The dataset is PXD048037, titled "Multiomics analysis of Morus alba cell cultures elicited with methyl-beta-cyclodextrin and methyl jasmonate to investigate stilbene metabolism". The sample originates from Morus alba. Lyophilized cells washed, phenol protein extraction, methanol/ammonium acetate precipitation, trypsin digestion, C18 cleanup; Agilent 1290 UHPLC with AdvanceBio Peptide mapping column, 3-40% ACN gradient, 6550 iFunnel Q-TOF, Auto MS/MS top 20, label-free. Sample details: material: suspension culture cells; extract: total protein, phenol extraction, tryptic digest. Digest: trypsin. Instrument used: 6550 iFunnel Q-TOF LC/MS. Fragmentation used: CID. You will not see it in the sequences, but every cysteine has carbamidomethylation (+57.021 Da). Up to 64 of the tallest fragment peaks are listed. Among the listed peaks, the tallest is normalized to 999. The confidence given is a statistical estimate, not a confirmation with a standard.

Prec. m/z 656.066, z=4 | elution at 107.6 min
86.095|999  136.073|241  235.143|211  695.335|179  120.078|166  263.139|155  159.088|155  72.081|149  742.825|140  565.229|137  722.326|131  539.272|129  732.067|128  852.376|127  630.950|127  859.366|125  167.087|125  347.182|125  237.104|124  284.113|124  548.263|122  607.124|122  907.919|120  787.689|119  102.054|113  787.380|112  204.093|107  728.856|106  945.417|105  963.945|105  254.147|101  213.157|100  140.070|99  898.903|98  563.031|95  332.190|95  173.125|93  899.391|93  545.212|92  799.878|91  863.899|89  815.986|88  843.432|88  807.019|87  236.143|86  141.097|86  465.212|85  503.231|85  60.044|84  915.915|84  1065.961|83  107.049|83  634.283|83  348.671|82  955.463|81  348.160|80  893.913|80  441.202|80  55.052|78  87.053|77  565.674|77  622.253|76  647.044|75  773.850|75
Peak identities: 60.044 = immonium S; 72.081 = immonium V; 86.095 = immonium L/I; 102.054 = immonium E; 120.078 = immonium F; 136.073 = immonium Y; 235.143 = a(2); 263.139 = b(2); 332.190 = y(3); 548.263 = y(5); 695.335 = y(6); 773.850 = y(14)++
Putative peptide: VYVGNLSWGVDNAALESLFSEQGK and a potassium ion in place of a proton (+37.956 Da), position not fixed by the fragments
Match confidence: low
Competing matches: nothing close
Observed mass: 2620.235 Da